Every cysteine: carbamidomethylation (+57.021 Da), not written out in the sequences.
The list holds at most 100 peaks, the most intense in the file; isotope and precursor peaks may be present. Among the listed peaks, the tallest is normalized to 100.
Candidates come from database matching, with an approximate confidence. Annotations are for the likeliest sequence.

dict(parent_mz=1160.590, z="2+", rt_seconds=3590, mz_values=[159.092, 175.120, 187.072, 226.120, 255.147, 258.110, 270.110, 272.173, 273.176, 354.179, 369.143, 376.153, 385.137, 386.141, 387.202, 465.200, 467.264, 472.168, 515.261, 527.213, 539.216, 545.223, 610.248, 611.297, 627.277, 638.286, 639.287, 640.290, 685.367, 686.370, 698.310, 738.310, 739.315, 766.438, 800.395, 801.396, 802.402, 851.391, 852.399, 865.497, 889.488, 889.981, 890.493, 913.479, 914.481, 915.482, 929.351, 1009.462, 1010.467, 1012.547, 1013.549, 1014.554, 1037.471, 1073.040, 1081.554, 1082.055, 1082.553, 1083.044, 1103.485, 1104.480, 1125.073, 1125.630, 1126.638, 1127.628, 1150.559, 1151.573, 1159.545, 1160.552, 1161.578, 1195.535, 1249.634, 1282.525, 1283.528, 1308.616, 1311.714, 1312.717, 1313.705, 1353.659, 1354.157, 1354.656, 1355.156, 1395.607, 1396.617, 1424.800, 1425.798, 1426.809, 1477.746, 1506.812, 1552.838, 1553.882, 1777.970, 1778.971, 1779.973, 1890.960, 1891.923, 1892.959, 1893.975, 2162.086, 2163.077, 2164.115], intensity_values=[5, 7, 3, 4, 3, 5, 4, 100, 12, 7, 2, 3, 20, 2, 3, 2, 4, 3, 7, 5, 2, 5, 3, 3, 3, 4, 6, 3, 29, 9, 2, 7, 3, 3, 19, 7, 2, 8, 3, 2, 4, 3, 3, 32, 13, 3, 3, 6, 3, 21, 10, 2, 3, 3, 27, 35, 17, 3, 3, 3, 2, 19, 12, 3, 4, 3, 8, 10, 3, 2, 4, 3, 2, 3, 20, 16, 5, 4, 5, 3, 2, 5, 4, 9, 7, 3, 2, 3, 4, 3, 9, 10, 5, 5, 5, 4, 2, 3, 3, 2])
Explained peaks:
175.120	y1
272.173	y2
387.202	y3
515.261	y4
685.367	y6
800.395	y7
913.479	y8
1012.547	y9
1125.630	y10
1311.714	y11
1424.800	y12
1777.970	y15
889.488	y15^2
2162.086	y19
1081.554	y19^2
1125.073	y20^2
1009.462	b10
1195.535	b11
255.147	y2-NH3
1073.040	y19-NH3^2
226.120	internal-PQ
270.110	internal-PGD
354.179	internal-PQQ
385.137	internal-PGDD
467.264	internal-PQQL
610.248	internal-PGDDPQ
159.092	immonium W
273.176	y2+i
386.141	internal-PGDD+i
686.370	y6+i
801.396	y7+i
802.402	y7+2i
914.481	y8+i
915.482	y8+2i
1010.467	b10+i
1013.549	y9+i
1014.554	y9+2i
1082.055	y19^2+i
1082.553	y19^2+2i
1126.638	y10+i
1312.717	y11+i
1425.798	y12+i
1426.809	y12+2i
1778.971	y15+i
1779.973	y15+2i
2163.077	y19+i
Best hit: ASPGDDPQQLWLVLDGIQDPR
Posterior probability: 99%
PTMs: none; Calculated monoisotopic mass: 2319.1495 Da; Share of listed intensity explained: 73%; Protein: rRNA methyltransferase 1, mitochondrial (MRM1, Q6IN84); Order taken from the database: P3-D6, P7-Q9, G16-I17

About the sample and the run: Organism(s): Homo sapiens. The data were collected using HCD fragmentation.